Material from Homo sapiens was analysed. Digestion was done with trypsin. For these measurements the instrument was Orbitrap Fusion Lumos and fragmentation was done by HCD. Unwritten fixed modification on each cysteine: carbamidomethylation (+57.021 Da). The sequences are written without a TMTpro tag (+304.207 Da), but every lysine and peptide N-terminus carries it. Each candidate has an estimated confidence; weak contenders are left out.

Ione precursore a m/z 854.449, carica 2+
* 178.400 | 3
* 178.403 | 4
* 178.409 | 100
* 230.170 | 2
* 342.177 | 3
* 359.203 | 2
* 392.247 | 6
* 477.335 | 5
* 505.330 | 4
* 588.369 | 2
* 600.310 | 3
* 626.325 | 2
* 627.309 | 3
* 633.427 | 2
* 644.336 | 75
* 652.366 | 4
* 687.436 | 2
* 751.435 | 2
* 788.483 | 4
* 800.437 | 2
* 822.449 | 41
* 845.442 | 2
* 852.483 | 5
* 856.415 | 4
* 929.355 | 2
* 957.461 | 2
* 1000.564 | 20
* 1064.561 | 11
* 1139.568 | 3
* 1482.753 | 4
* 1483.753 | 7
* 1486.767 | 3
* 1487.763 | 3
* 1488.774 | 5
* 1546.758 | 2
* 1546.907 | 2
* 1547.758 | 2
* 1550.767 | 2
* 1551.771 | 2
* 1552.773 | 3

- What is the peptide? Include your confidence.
  SIM[Oxidation]VTPDPSTPSR
ID confidence: near certain, 99%

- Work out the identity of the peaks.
  359.203	y3 +PSR
644.336	y6 +PST
856.415	y8 +PD
957.461	y9 +T
392.247	b1 +S
505.330	b2 +I
652.366	b3 +M[Oxidation]
751.435	b4 +V
852.483	b5 +T
1064.561	b7 +PD
342.177	y3-17
626.325	y6-18
627.309	y6-17
1139.568	y11-64
588.369	b3-64
687.436	b4-64
788.483	b5-64
1000.564	b7-64
477.335	a2
822.449	parent-64^2+
845.442	parent-18^2+

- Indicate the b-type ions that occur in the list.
  b1, b2, b3, b4, b5 and b7.

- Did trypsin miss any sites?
  No.

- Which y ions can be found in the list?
  y3, y6, y8 and y9.